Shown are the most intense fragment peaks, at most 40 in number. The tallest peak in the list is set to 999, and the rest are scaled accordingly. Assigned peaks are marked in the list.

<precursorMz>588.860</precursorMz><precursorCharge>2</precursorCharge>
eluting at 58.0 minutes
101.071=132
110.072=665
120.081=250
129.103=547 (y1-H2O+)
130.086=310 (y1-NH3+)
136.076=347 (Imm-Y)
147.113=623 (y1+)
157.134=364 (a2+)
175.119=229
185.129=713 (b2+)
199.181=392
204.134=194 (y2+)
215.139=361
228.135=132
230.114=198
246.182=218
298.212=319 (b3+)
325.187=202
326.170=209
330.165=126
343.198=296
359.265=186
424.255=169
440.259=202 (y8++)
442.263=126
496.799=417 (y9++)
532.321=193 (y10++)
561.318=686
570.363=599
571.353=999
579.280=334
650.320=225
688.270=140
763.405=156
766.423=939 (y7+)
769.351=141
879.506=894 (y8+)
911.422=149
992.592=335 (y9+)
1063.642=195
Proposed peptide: IAILGYRSVGK (99%)
Chemical formula: C54H93N15O14 | Bonds covered: 6 of 10 | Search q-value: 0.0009 | Protein match: GTP-binding protein Rheb (Rheb, Q921J2) | Residues: 9-19 | Species: Mus musculus

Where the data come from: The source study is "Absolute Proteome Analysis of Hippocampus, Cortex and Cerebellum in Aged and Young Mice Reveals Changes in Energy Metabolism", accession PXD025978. The sample was prepared from Mus musculus. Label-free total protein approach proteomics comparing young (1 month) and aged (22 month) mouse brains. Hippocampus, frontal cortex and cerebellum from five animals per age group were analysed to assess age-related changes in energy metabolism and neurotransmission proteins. Sample details: strain: C57BL/10J; extract: SDS lysate, MED FASP LysC and trypsin digest. The peptides come from proteins digested with trypsin. MS/MS on Q Exactive HF, fragmentation by HCD.